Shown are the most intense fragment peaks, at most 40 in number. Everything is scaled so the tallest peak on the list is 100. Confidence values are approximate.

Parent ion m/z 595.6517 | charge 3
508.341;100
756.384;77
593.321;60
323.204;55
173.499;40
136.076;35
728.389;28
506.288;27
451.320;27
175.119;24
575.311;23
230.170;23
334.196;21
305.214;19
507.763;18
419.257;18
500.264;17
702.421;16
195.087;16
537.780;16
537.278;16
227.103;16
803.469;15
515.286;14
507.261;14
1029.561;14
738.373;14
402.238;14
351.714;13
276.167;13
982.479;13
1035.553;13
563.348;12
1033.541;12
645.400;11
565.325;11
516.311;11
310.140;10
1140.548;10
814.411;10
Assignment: [TMTpro]-NSSYPETGHGK[TMTpro]
Certainty: high
Modified residues: a TMTpro tag on the N-terminus and a TMTpro tag on K11 | Molecular formula: C65[13C]14H123N17[15N]4O25 | Monoisotopic mass: 1783.9350 Da | Backbone bonds with an ion: 9 of 10 | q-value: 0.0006 | Source protein: cyclin-dependent kinase (Cdk17, A6IFX6) | Organism: Rattus norvegicus | Stretches of unproven order: P5-E6
Peak assignments:
451.320	y1 +K[TMTpro]
508.341	y2 +G
645.400	y3 +H
323.204	y3^2+
702.421	y4 +G
351.714	y4^2+
803.469	y5 +T
402.238	y5^2+
1029.561	y7 +PE
515.286	y7^2+
419.257	b1 +[TMTpro]-N
506.288	b2 +S
593.321	b3 +S
756.384	b4 +Y
982.479	b6 +PE
1140.548	b8 +TG
575.311	b3-H2O
738.373	b4-H2O
565.325	a3
728.389	a4
195.087	GH internal
227.103	PE internal
136.076	Y immonium
305.214	tag ion

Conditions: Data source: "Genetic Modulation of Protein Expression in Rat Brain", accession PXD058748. Source species: Rattus norvegicus. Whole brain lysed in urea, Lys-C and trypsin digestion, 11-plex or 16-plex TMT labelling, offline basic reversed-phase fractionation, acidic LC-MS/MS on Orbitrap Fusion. Recorded for this sample: material: whole brain. Digestion was done with trypsin. MS instrument: Orbitrap Fusion | fragmentation: HCD.